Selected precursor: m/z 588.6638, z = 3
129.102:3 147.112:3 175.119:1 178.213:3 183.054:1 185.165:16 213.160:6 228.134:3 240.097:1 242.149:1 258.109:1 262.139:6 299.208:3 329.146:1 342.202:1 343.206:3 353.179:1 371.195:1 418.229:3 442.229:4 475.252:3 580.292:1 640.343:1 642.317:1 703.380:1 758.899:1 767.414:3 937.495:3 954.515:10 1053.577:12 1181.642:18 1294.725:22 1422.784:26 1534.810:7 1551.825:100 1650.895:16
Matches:
* LVEQLQVGTRPAEAPR (0.99)
Elemental formula: C76H130N24O24 | Theoretical neutral mass: 1762.9690 Da | Mass error: +0.3 ppm | Explained intensity: 88% | Protein's organism: Trichoplusia ni | Observed mass: 1762.970 Da | Order not fixed by the main ion series: G8-R10, P11-E13, A14-P15
Fragment ions:
175.119	y1
185.165	a2
213.160	b2
228.134	int. QV
240.097	int. EQ-18
242.149	int. QL
258.109	int. EQ
342.202	b3
343.206	y3
371.195	int. EQL
640.343	y6
703.380	y13-17^2
767.414	y14-18^2
937.495	y9-17
954.515	y9
1053.577	y10
1181.642	y11
1294.725	y12
1422.784	y13
1534.810	y14-17
1551.825	y14
1650.895	y15

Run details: Organisms in this study: Spodoptera frugiperda and Trichoplusia ni. Sample details: strain: High Five; material: cells; extract: tryptic peptides, high pH reversed-phase prefractionated; method: MaxQuant Andromeda peak list, HCD FTMS. The protein sample was treated with trypsin for digestion. Charge deconvolution was applied to those fragments whose charge was readable.